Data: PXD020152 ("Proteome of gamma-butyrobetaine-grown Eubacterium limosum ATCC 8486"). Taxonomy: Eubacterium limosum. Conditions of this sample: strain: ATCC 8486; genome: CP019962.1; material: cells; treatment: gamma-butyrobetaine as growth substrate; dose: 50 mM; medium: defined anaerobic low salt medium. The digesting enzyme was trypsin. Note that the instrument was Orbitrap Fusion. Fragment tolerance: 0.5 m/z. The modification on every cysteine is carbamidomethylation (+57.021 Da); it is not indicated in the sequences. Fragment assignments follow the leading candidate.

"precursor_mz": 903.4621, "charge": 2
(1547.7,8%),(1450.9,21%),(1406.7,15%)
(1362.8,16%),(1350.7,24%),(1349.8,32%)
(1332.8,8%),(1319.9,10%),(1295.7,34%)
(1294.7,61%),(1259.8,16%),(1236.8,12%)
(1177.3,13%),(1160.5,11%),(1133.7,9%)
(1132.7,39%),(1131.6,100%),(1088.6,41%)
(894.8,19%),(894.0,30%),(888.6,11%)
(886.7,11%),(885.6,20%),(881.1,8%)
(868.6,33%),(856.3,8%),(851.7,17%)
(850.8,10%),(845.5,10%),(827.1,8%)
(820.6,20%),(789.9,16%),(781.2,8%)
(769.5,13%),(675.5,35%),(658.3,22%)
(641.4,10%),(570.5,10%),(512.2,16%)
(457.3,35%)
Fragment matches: 457.3 y(4), 570.5 y(5) +L, 820.6 y(7) +SY, 1131.6 y(10) +PVD, 1294.7 y(11) +Y, 1450.9 y(13) +GV, 789.9 y(14)(2+) +Q, 512.2 b(5), 675.5 b(6) +Y, 1236.8 b(11), 1349.8 b(12) +L, 781.2 y(14)-H2O(2+), 658.3 b(6)-NH3, 1332.8 b(12)-NH3, 1132.7 y(10) M+1, 1295.7 y(11) M+1, 1350.7 b(12) M+1
Sequence: INQGVYPVDSYLPQGR
Estimated probability: 90%
Not ruled out: none in contention
Modified residues: none | Calculated mass: 1804.9108 Da | Measured neutral mass: 1804.910 Da | Order not fixed by the main ion series: I1-N2, G4-V5, P7-D9, S10-Y11, P13-R16